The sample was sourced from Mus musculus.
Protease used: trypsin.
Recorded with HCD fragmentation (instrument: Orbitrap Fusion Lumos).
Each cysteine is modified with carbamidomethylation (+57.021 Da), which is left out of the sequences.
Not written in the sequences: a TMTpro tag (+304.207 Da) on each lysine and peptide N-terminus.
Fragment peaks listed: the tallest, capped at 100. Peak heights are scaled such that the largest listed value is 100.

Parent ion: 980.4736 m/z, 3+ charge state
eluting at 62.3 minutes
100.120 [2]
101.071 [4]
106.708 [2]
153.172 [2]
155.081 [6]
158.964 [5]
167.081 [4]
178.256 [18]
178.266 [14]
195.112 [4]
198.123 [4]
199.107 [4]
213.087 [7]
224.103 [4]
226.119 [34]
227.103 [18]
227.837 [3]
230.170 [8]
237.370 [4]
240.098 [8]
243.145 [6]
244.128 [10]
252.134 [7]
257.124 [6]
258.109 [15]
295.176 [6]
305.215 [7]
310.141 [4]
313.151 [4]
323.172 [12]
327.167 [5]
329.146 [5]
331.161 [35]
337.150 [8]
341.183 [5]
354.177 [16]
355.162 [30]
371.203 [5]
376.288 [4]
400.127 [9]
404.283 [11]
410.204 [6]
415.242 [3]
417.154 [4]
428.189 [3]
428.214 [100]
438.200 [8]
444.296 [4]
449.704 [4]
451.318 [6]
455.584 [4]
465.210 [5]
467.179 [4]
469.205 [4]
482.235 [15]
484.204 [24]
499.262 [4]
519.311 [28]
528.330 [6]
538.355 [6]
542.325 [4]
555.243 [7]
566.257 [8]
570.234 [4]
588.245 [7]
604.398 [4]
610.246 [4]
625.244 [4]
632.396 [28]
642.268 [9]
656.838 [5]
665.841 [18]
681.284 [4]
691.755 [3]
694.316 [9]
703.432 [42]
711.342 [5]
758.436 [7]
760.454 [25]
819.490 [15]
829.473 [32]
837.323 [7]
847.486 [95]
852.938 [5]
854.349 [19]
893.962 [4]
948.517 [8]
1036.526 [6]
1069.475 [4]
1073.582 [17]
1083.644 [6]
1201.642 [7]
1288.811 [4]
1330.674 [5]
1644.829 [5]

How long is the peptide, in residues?
The peptide has 26 residues.

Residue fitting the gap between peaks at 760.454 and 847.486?
A gap of 87.032 fits serine (S), residue mass 87.032.

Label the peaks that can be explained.
y4 = 331.161 | y5 +P = 428.214 | y6 +C = 588.245 | y10 = 1069.475 | b1 +V = 404.283 | b2 +D = 519.311 | b3 +L = 632.396 | b4 +A = 703.432 | b5 +G = 760.454 | b6 +S = 847.486 | b8 +PE = 1073.582 | b9 +Q = 1201.642 | b10 +E = 1330.674 | y4-H2O = 313.151 | y5-H2O = 410.204 | y6-H2O = 570.234 | b6-H2O = 829.473 | a1 = 376.288 | a3 = 604.398 | a6 = 819.490 | internal-PG = 155.081 | internal-PP = 195.112 | internal-PQ-CO = 198.123 | internal-PE-CO = 199.107 | internal-PD = 213.087 | internal-PQ = 226.119 | internal-PE = 227.103 | internal-EQ-H2O = 240.098 | internal-PPG = 252.134 | internal-QQ = 257.124 | internal-EQ = 258.109 | internal-PDP = 310.141 | internal-PPGA = 323.172 | internal-QEA = 329.146 | internal-PEQ-H2O = 337.150 | internal-PQQ = 354.177 | internal-PEQ = 355.162 | internal-QQC = 417.154 | internal-PDPQ = 438.200 | internal-DPQQ = 469.205 | internal-PQQQ = 482.235 | internal-PEQE = 484.204 | internal-PEQEA = 555.243 | internal-PDPQQ = 566.257 | internal-PQQQC = 642.268 | internal-PDPQQQ = 694.316 | immonium Q = 101.071 | intact tag = 305.215

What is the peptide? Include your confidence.
VDLAGSPEQEASGLPDPQQQCPPGAS
Conf.: 99%